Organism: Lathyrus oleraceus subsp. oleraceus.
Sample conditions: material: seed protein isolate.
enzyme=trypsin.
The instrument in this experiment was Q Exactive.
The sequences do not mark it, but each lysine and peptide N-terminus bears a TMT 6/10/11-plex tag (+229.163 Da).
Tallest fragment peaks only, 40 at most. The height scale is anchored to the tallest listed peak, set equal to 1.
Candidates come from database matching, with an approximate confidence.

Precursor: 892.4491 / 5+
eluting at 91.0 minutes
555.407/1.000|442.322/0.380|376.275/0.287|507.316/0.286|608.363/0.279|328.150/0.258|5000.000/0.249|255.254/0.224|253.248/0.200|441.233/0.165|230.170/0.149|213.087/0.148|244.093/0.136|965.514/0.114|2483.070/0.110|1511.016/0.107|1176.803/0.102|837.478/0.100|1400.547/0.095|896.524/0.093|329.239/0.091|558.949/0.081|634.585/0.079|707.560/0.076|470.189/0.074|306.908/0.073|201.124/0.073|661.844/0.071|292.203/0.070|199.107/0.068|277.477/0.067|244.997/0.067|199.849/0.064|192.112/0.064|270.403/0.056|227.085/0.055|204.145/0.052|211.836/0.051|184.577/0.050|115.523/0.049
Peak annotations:
- 376.275: y1 +K
- 507.316: y2 +M
- 608.363: y3 +T
- 965.514: y6 +EDL
- 329.239: b1 +V
- 442.322: b2 +L
- 555.407: b3 +I
- 896.524: b6 +PED
- 201.124: int(SL)
- 213.087: int(PD)
- 244.093: int(DQ)
- 470.189: int(PEDQ)
- 230.170: whole tag
Best candidate: VLIPEDQDNSVSLADQLENPDITSEDAQNLEDLTMK
Estimated confidence: tentative
Observed mass: 4457.209 Da